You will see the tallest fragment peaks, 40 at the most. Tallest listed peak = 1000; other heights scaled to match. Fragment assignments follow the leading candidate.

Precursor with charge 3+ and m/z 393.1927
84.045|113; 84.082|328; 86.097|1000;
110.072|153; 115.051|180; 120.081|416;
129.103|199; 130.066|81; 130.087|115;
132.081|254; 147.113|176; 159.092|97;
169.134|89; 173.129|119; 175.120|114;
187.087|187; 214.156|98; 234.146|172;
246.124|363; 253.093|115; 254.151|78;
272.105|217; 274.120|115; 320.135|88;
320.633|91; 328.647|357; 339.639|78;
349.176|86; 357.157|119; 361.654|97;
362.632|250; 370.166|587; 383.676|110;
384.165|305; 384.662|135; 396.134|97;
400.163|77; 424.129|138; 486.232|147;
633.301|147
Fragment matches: K-17 immonium 84.082, L/I immonium 86.097, H immonium 110.072, F immonium 120.081, y1-18 129.103, y1-17 130.087, y1 147.113, W immonium 159.092, y2 234.146, a2 246.124, b2 274.120, y3 349.176, FHD internal 400.163, y4 486.232, y5 633.301
Proposed sequence: SWASLFHDSK
P(correct): 0.99
Other possibilities: none in contention
PTMs: none | Molecular formula: C54H76N14O16 | Theoretical neutral mass: 1176.5564 Da | Explained intensity: 47% | Bond coverage: 6 of 9 | Measured neutral mass: 1176.556 Da | Order not fixed by the main ion series: S1-W2, A3-L5

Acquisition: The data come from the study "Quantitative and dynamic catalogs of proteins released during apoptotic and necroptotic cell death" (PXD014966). Material from Homo sapiens was analysed. Conditions of this sample: time: 7 h; method: label-free. Protein cleavage by trypsin. Fragment ions were generated by HCD.